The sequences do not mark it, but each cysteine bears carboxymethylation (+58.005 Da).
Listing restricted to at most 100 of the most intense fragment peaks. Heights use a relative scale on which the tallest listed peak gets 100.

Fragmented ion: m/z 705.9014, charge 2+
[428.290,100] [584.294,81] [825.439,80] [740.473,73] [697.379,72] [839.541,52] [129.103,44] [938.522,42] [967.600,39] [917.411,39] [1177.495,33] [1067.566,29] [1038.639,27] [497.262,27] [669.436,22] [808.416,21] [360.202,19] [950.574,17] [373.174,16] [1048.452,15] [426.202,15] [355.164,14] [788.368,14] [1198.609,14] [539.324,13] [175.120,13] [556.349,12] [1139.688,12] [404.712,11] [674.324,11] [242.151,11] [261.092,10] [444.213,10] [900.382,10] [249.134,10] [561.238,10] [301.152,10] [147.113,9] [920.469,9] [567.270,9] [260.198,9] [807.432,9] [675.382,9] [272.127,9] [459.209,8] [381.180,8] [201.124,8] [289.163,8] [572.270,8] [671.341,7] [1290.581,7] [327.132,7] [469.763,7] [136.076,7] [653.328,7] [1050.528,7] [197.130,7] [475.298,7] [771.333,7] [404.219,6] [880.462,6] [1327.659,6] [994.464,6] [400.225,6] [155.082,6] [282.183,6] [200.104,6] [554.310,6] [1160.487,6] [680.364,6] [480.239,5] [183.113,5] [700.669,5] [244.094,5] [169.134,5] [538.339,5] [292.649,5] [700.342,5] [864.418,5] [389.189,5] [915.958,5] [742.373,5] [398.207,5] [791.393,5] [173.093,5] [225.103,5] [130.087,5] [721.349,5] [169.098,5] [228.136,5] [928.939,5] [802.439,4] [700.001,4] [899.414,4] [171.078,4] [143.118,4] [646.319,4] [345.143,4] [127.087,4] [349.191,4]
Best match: GDVTAQVALQPALK
Estimated probability: 99%
Modifications: none
Error: +0.3 ppm
Matched intensity: 38%
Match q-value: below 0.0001
Neutral mass: 1409.788 Da
Residues whose order the peaks leave open: G1-V3, P11-A12
Peak annotations: y4 428.290, y7 740.473, y8 839.541, y1-H2O 129.103, y9 967.600, y10 1038.639, y6 669.436, y9-NH3 950.574, b4 373.174, b5-H2O 426.202, b4-H2O 355.164, y5-NH3 539.324, y5 556.349, y11 1139.688, b5 444.213, internal TAQ 301.152, y1 147.113, y2 260.198, b3 272.127, b6 572.270, b7 671.341, b7-H2O 653.328, internal VTAQ 400.225, internal PAL 282.183, b8 742.373, y1-NH3 130.087
Probably co-isolated: KMEGDLNEMEIQLSHANR, 3+, precursor 705.67. Ions: y1 175.120, y2 289.163, y3 360.202, b3 389.189, y4 497.262, b5 561.238, y5 584.294, b6 674.324, y6 697.379, b7 788.368, y7 825.439, b8 917.411, y8 938.522, b9 1048.452, y9 1067.566, b10 1177.495, y10 1198.609, b11 1290.581, y11 1327.659

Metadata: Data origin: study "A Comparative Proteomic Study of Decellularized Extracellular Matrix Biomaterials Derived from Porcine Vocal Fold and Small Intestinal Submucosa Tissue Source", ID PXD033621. The sample originates from Sus scrofa. The sample: material: vocal fold; treatment: decellularized. enzyme=trypsin. The data come from Orbitrap Fusion.